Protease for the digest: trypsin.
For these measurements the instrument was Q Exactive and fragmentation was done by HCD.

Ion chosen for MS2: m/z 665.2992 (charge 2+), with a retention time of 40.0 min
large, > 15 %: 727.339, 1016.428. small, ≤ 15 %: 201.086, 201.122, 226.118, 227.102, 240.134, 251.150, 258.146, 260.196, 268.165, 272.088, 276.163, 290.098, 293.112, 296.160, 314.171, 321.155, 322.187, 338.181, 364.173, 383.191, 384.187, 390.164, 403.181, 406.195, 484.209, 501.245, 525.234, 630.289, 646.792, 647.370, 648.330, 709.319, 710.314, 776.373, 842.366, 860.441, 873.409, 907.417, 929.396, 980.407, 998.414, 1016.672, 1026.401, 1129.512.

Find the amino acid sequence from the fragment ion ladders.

Neutral precursor mass: 1328.584 Da, from m/z 665.2992 at charge 2+.

With water plus a proton (19.018) as the starting point, the y ladder from the C-terminus reads:
y2 338.181: +319.163 = tentatively R + Y, order unknown
y3 501.245: +163.064 = Y
y4 630.289: +129.044 = E
y5 727.339: +97.050 = P
y6 842.366: +115.027 = D
y7 929.396: +87.030 = S
y8 1016.428: +87.032 = S
y9 1129.512: +113.084 = L/I
From the final y ion to the full peptide (MH+): 200.08 = tentatively A + E, or C + P, order unknown

b-ion series, N-terminus onward, starting at 1.007 (a proton):
b2 201.086: +200.079 = tentatively A + E, or C + P, order unknown
b3 314.171: +113.085 = L/I

Putting the steps together: (200.079 Da)LSSDPEY(319.163 Da). This is not a full sequence. L is written for L/I.

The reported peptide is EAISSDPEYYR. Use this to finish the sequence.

200.079 = EA (calculated 200.080)
319.163 = YR (calculated 319.164)
Calculated mass 1328.588 Da; observed 1328.584 Da.

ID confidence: high, 99%
Peak annotations:
| m/z | ion |
|---|---|
| 727.339 | y5 |
| 1016.428 | y8 |
| 929.396 | y7 |
| 201.086 | b2 |
| 501.245 | y3 |
| 1129.512 | y9 |
| 842.366 | y6 |
| 293.112 | internal-EY |
| 364.173 | y5^2+ |
| 201.122 | internal-IS |
| 710.314 | y5-NH3 |
| 338.181 | y2 |
| 383.191 | b4-H2O |
| 390.164 | internal-PEY |
| 630.289 | y4 |
| 227.102 | internal-PE |
| 272.088 | internal-SSD-H2O |
| 296.160 | b3-H2O |
| 998.414 | y8-H2O |
| 314.171 | b3 |
| 290.098 | internal-SSD |
| 321.155 | y2-NH3 |
| 403.181 | internal-ISSD |